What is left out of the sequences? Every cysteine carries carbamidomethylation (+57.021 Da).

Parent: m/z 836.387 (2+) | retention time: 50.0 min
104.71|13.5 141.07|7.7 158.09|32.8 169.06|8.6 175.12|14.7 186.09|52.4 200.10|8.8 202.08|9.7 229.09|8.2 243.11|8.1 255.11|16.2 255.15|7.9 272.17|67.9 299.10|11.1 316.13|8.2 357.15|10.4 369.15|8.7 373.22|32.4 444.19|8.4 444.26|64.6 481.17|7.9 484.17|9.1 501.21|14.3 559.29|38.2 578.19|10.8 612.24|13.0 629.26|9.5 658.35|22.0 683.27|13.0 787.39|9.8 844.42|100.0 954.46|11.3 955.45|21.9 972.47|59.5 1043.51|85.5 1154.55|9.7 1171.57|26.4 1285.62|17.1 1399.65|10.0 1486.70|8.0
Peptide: NASNNQAQGEVDATPR (very strong)
Molecular formula: C65H106N24O28
Backbone bonds with an ion: 14 of 15
Peptide ends: one end was not made by the enzyme
Assignments:
a2 158.09
b2-NH3 169.06
y1 175.12
b2 186.09
int. QA 200.10
int. SN 202.08
int. NN 229.09
int. NQ 243.11
b3-H2O 255.11
y2-NH3 255.15
y2 272.17
int. SNN 316.13
int. NNQ 357.15
b4-H2O 369.15
y3 373.22
y4 444.26
b5-NH3 484.17
b5 501.21
y5 559.29
b6-NH3 612.24
b6 629.26
y6 658.35
b7-NH3 683.27
y7 787.39
y8 844.42
y9-H2O 954.46
y9-NH3 955.45
y9 972.47
y10 1043.51
y11-NH3 1154.55
y11 1171.57
y12 1285.62
y13 1399.65
y14 1486.70

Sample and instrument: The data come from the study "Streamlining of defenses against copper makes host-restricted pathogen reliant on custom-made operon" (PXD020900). Source species: Bordetella bronchiseptica. The sample: material: cells; medium: Stainer-Scholte medium. Digestion: trypsin. The instrument used was Q Exactive.